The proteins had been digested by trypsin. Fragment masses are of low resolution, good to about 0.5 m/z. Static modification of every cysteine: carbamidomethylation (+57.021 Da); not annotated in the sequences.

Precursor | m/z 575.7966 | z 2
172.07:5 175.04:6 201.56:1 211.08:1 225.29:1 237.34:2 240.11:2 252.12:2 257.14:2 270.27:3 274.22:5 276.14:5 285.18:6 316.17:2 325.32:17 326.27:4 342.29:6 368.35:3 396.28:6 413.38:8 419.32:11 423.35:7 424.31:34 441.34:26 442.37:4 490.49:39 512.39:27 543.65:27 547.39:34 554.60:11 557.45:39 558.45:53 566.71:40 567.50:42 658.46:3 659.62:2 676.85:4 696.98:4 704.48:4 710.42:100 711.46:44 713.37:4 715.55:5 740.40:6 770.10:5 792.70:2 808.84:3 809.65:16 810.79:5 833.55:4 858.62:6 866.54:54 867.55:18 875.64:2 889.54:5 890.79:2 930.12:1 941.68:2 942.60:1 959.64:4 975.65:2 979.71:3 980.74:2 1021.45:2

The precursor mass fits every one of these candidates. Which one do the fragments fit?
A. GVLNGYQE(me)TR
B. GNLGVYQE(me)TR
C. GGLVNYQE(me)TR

B, that is, GNLGVYQE(me)TR. Compare the matched b and y ions: 8 for A, 14 for B and 7 for C.

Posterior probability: 90%
Interpreted peaks: 172.07 = b2, 276.14 = y2, 285.18 = b3, 325.32 = b4-NH3, 342.29 = b4, 413.38 = a5, 419.32 = y3, 423.35 = b5-H2O, 424.31 = b5-NH3, 441.34 = b5, 442.37 = b5 13C, 490.49 = y8^2+, 547.39 = y4, 566.71 = parent-H2O^2+, 704.48 = a7, 710.42 = y5, 711.46 = y5 13C, 715.55 = b7-NH3, 809.65 = y6, 810.79 = y6 13C, 858.62 = b8-NH3, 866.54 = y7, 867.55 = y7 13C, 875.64 = b8, 959.64 = b9-NH3, 979.71 = y8, 980.74 = y8 13C